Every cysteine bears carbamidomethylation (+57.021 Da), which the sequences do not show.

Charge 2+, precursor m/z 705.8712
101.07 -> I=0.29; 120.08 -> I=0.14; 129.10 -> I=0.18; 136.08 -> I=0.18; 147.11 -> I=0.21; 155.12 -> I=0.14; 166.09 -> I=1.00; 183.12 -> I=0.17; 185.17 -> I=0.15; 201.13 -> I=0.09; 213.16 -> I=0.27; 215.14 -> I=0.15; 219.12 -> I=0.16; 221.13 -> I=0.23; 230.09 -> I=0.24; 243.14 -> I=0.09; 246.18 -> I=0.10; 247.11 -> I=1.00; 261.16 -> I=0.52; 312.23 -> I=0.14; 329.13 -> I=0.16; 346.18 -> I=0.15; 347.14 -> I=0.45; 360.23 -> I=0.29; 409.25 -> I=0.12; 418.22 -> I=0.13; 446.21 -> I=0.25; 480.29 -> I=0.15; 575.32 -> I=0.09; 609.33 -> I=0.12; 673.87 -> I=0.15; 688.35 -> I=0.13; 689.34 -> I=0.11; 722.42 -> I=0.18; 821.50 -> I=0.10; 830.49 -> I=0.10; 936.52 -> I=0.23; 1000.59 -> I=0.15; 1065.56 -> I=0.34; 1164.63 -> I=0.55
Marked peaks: b2 = 247.11; y10 = 1164.63; y9 = 1065.56; y8 = 936.52; y1 = 147.11; imm. Y = 136.08; y6 = 722.42; y1-H2O = 129.10; b2-CH4SO = 183.12; a2 = 219.12; b3 = 346.18; parent-CH4SO^2+ = 673.87; y4 = 480.29; y5 = 609.33; y3 = 409.25; y2 = 246.18; y7 = 821.50
Best candidate: VM[Oxidation]VEDVLEAYVK (high)
Error: +11.8 ppm | Matched intensity: 44% | Observed mass: 1409.728 Da | Order taken from the database: V1-M2

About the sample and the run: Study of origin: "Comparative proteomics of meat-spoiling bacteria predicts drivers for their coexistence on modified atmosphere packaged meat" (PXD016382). Conditions of this sample: material: bacterial cells; medium: meat simulation medium; time: exponential growth phase. The proteins underwent trypsin digestion. Run on Q Exactive HF-X, fragmented with HCD.